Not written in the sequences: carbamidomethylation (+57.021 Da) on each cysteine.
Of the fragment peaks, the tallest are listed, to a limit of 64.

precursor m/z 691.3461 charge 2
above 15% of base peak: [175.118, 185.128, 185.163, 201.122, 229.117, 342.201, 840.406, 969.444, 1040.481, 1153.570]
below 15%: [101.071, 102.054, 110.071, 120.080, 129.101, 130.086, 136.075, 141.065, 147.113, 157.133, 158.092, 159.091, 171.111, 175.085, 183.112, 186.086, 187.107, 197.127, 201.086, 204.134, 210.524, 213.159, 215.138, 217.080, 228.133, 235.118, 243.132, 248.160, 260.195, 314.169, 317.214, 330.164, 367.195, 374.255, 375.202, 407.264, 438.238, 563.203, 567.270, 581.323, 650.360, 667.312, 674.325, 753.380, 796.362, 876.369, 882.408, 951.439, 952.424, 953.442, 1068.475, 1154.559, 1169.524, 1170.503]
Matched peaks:
102.054: Imm-E
120.080: Imm-F
129.101: y1-H2O+
130.086: y1-NH3+
147.113: y1+
157.133: internal IA-CO
185.128: internal IA
201.086: internal AE
201.122: a2+
215.138: internal EI-CO
217.080: internal ES
229.117: b2+
243.132: internal EI
260.195: y2+
314.169: internal EIA
342.201: b3+
407.264: y3+
581.323: y5+
753.380: y7+
840.406: y8+
951.439: y9-H2O+
952.424: y9-NH3+
969.444: y9+
1040.481: y10+
1153.570: y11+
Best match: VEIAESGDSSFIK
How sure: firm
Alternative assignments: none close
Mods: none
Molecular formula: C60H96N14O23
Calculated monoisotopic mass: 1380.6773 Da
Error: +0.3 ppm
Matched intensity: 60%
Backbone bonds with an ion: 9 of 12
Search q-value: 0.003
Precursor neutral mass: 1380.678 Da
Order not fixed by the main ion series: V1-E2, G7-D8

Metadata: Peptides were generated by digestion with trypsin. Spectra from Q Exactive HF-X.